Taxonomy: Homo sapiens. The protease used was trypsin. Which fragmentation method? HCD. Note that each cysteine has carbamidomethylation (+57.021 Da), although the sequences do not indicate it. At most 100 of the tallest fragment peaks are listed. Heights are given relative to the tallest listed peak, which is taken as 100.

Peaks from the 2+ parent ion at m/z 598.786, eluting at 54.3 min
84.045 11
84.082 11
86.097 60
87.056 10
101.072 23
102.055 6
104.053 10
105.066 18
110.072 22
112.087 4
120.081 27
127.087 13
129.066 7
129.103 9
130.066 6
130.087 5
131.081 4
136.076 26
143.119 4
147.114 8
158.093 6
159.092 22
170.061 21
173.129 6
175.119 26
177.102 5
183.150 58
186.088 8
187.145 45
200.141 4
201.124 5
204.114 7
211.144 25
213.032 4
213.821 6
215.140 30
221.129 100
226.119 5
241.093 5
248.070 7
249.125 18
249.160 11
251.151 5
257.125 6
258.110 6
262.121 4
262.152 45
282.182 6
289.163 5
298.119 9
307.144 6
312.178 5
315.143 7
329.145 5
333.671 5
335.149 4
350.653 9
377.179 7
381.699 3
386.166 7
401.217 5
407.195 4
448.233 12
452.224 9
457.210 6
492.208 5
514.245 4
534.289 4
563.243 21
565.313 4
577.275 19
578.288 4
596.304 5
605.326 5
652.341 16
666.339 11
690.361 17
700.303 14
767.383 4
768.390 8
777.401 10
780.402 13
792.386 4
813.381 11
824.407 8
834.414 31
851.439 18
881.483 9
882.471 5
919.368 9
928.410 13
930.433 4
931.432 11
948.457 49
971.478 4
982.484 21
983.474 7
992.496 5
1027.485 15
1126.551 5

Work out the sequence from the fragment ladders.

The precursor appears at m/z 598.786 with charge 2+; its neutral mass is 1195.557 Da.

y series, read from the C-terminus, beginning at water plus a proton (19.018):
y1 175.119: +156.101 = R
y2 335.149: +160.030 = C(+57.02)
y3 448.233: +113.084 = L/I
y4 577.275: +129.042 = E
y5 690.361: +113.086 = L/I
y6 777.401: +87.040 = S
y7 834.414: +57.013 = G
y8 948.457: +114.043 = N
Mass difference, last y ion to MH+: 248.11 = a mass that would fit F + T

Sequence with mass gaps: (248.11 Da)NGSLELCR. L = Leu or Ile.

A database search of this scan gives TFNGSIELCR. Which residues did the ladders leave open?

- TF: calculated 248.116, observed 248.11
The whole peptide comes to 1195.566 Da, against 1195.557 measured.

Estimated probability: 90%
Peaks accounted for:
221.129	a2
86.097	imm(L/I)
948.457	y8
834.414	y7
120.081	imm(F)
175.119	y1
577.275	y4
249.125	b2
690.361	y5
448.233	y3
931.432	y8-NH3
84.045	imm(E-H2O)
87.056	imm(N)
777.401	y6
158.093	y1-NH3
102.055	imm(E)
335.149	y2
930.433	y8-H2O
112.087	imm(R-NH3)